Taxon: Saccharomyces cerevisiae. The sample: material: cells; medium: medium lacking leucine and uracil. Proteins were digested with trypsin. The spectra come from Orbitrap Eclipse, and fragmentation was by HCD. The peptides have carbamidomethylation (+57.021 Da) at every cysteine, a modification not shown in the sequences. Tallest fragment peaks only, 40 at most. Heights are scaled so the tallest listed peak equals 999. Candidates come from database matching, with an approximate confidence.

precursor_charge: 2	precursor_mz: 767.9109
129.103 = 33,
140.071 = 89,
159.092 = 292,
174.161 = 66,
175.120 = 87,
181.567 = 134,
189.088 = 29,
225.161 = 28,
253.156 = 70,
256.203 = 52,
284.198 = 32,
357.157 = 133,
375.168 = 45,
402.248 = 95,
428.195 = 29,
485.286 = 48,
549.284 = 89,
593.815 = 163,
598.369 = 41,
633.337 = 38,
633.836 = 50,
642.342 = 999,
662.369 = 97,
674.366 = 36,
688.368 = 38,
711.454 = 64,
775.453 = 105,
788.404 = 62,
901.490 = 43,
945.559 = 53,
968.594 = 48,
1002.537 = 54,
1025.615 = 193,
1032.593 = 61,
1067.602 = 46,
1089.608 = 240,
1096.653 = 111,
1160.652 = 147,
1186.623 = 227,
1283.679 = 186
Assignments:
175.120  y1+ +R
402.248  y3+ +GK[Acetyl]
549.284  y4+ +M[Oxidation]
662.369  y5+ +I
775.453  y6+ +L
945.559  y7+ +K[Acetyl]
1032.593  y8+ +S
1089.608  y9+ +G
1160.652  y10+ +A
189.088  b2+ +TS
375.168  b3+ +W
485.286  y4-CH4SO+
598.369  y5-CH4SO+
711.454  y6-CH4SO+
968.594  y8-CH4SO+
1025.615  y9-CH4SO+
1096.653  y10-CH4SO+
357.157  b3-H2O+
428.195  b4-H2O+
159.092  imm W
Candidate peptides:
1. TSWAGSK[Acetyl]LIM[Oxidation]GK[Acetyl]R (high)
Mods: acetylation on K7, oxidation on M10 and acetylation on K12
Formula: C67H111N19O20S
Precursor error: +6.4 ppm
Bond coverage: 10 of 12
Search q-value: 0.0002
Protein: Ribosome assembly factor MRT4 (MRT4, P33201)
Location: 58-70
Species: Saccharomyces cerevisiae
Precursor neutral mass: 1533.807 Da